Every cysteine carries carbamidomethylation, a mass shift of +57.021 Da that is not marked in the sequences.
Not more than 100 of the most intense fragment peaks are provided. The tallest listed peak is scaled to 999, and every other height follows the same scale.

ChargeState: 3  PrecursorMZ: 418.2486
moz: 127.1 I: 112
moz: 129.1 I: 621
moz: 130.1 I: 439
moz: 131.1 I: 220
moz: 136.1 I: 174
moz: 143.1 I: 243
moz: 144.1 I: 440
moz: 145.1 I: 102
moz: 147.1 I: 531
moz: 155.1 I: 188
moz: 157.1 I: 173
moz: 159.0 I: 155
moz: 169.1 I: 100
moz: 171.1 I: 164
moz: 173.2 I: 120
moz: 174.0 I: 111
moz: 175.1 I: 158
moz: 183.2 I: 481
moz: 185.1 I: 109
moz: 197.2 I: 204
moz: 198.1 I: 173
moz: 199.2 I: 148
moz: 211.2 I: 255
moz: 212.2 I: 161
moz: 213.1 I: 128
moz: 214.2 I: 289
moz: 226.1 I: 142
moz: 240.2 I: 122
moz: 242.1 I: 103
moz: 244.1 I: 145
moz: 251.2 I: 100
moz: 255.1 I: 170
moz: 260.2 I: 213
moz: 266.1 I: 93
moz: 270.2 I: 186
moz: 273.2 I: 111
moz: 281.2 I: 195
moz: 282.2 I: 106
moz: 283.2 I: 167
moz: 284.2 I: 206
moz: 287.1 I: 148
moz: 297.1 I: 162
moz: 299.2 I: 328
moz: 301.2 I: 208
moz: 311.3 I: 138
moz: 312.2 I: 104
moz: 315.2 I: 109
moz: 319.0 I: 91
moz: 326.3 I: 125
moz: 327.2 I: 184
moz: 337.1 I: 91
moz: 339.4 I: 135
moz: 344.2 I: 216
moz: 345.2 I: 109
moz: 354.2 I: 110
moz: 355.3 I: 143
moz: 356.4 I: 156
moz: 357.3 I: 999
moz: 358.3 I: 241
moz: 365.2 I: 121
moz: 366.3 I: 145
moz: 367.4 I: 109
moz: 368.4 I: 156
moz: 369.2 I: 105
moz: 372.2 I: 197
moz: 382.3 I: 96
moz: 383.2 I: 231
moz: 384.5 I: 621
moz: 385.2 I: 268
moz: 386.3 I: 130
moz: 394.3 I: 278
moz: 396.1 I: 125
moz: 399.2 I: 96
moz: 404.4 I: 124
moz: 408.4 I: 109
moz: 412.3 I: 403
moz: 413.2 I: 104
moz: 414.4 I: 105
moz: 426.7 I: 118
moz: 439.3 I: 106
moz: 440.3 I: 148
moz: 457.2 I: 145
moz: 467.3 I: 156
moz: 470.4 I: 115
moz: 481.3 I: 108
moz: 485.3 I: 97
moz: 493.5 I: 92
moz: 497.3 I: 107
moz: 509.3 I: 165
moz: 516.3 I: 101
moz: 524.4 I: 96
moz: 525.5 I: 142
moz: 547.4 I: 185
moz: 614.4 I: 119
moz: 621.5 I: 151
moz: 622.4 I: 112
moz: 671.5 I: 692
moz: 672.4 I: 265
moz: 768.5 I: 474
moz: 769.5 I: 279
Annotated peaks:
- y1 +K, 147.1
- y2 +I, 260.2
- y3 +P, 357.3
- y4 +L, 470.4
- y6 +GS, 614.4
- y7 +G, 671.5
- y8 +P, 768.5
- y8 2+, 384.5
- b4, 315.2
- b5 +G, 372.2
- b6 +L, 485.3
- b12 2+, 497.3
- y1-H2O, 129.1
- b5-H2O, 354.2
- b6-H2O, 467.3
- precursor-H2O 3+, 412.3
- y3 iso1, 358.3
- y7 iso1, 672.4
- y8 iso1, 769.5
Suggested sequence: ASGVGLPGGSLPIK
Certainty: confident
Modifications: none | Elemental formula: C56H97N15O17 | Backbone bonds with an ion: 9 of 13 | From protein: LIM domain-binding protein 3 (LDB3, O75112) | Organism: Homo sapiens | Measured neutral mass: 1251.724 Da

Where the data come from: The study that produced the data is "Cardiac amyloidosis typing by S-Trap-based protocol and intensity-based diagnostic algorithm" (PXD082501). The sample under study is from Homo sapiens. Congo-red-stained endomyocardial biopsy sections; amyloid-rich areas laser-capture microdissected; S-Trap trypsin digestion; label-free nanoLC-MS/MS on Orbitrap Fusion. Recorded for this sample: material: endomyocardial biopsy, amyloid-rich microdissected area; clinical group: cardiac amyloidosis; extract: S-Trap tryptic digest. Enzyme used for proteolysis: trypsin. Spectra from Orbitrap Fusion, fragmentation method HCD. MS2 resolution: low (0.5 m/z tolerance).